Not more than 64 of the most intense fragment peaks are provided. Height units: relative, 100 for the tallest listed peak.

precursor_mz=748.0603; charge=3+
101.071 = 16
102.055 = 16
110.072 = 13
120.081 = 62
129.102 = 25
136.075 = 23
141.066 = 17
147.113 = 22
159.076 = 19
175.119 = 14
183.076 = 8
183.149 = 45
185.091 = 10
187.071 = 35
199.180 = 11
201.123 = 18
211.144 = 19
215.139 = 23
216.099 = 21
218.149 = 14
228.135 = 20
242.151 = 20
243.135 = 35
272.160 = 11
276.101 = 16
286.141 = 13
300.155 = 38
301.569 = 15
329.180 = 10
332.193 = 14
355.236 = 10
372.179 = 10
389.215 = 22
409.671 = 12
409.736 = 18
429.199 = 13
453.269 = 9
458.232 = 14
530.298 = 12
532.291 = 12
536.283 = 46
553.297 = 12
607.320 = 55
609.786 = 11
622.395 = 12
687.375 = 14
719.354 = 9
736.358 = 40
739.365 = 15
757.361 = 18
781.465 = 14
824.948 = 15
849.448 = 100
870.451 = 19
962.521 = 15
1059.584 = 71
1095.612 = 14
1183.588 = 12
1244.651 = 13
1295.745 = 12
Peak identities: y1 (147.11), y2 (218.15), y3 (332.19), y4 (389.22), y5 (536.28), y6 (607.32), y7 (736.36), y8 (849.45), y9 (962.52), y10 (1059.58), y10 2+ (530.30), b2 (187.07), b3 (300.16), b4 (429.20), b8 (870.45), b11 (1183.59), y1-H2O (129.10), y2-NH3 (201.12), b7-H2O (739.37), a2 (159.08), a3 (272.16), PI-CO internal (183.15), PI internal (211.14), EL-CO internal (215.14), SQ internal (216.10), QL internal (242.15), EL internal (243.14), SQL internal (329.18), QLL internal (355.24), ELE internal (372.18), PILE internal (453.27), immonium Q (101.07), immonium E (102.06), immonium F (120.08)
Best match: GELESQLLQANPILEAFGNAK - almost certain
PTMs: none; Formula: C99H160N26O33; Calculated mass: 2241.1641 Da; Matched intensity: 72%; Cleavages seen: 14 of 20; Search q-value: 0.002; Specificity: one end was not made by the enzyme; Order not fixed by the main ion series: G1-E2, S5-L8, Q9-N11

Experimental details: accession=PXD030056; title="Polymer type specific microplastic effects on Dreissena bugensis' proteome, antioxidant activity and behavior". Species of origin: Dreissena rostriformis bugensis. Experimental condition: material: digestive gland. Enzyme: trypsin. MS used: Q Exactive HF-X.